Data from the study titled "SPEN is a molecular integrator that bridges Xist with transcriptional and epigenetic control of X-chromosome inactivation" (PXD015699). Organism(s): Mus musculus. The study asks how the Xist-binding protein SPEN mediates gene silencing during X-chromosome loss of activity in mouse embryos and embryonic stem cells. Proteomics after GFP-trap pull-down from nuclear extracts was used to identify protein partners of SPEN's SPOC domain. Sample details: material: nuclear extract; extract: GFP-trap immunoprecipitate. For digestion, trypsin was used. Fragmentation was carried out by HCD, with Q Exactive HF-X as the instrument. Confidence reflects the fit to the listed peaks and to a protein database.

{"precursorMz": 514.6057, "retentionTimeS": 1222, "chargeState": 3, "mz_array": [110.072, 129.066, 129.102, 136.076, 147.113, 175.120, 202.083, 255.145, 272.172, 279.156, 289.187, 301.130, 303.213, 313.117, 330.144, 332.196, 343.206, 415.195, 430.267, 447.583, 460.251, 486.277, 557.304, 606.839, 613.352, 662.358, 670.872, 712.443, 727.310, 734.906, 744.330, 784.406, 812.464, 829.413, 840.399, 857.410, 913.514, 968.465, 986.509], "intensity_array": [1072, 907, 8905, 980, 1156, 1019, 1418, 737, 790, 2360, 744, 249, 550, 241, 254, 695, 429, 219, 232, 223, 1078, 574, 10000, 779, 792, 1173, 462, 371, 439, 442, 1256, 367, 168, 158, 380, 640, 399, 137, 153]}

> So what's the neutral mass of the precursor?
1540.795 Da, found by subtracting 1.00728 from the m/z and multiplying the difference by 3.

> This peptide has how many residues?
14 residues long.

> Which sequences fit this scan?
SNQNGKDLKPSTPR
Certainty: 99%
Could also be: none in contention

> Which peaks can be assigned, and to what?
y1 (175.120) | b2 (202.083) | y2-NH3 (255.145) | y2 (272.172) | y5²⁺ (279.156) | b3-NH3 (313.117) | b3 (330.144) | y6²⁺ (343.206) | internal NGKD (415.195) | y12³⁺ (447.583) | y4 (460.251) | y5 (557.304) | y11²⁺ (606.839) | y12-NH3²⁺ (662.358) | y12²⁺ (670.872) | b7-NH3 (727.310) | b7 (744.330) | a8 (829.413) | b8 (857.410) | y8 (913.514)